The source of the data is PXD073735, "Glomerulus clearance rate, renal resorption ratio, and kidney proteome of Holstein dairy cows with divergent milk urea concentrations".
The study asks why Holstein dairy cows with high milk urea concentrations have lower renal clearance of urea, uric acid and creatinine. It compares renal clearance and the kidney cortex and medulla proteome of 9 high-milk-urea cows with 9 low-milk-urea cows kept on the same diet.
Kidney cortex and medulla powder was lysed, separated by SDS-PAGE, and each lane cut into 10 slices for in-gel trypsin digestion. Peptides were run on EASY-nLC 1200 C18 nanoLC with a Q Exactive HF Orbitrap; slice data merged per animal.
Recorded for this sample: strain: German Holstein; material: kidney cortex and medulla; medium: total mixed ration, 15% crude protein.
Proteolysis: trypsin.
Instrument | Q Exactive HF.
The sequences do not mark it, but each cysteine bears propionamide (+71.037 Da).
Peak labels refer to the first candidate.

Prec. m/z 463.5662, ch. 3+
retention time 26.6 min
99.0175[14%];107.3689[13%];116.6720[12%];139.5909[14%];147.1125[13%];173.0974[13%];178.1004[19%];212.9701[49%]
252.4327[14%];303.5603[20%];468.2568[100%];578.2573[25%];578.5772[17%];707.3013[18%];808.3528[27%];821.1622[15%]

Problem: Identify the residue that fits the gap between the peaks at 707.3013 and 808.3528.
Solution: The distance between the peaks is 101.0515, which fits the residue mass of threonine (T), 101.0477.

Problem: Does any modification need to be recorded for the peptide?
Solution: No, nothing to report.

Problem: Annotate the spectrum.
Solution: 468.2568 b(4), 808.3528 y(6), 578.2573 y(4), 707.3013 y(5), 147.1125 y(1)

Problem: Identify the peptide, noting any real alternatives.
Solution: RVPDITECQEK
Reliability: 0.99

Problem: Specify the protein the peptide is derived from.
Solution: NADH dehydrogenase [ubiquinone] 1 beta subcomplex subunit 10 (NDUFB10, Q02373), residues 70 to 80.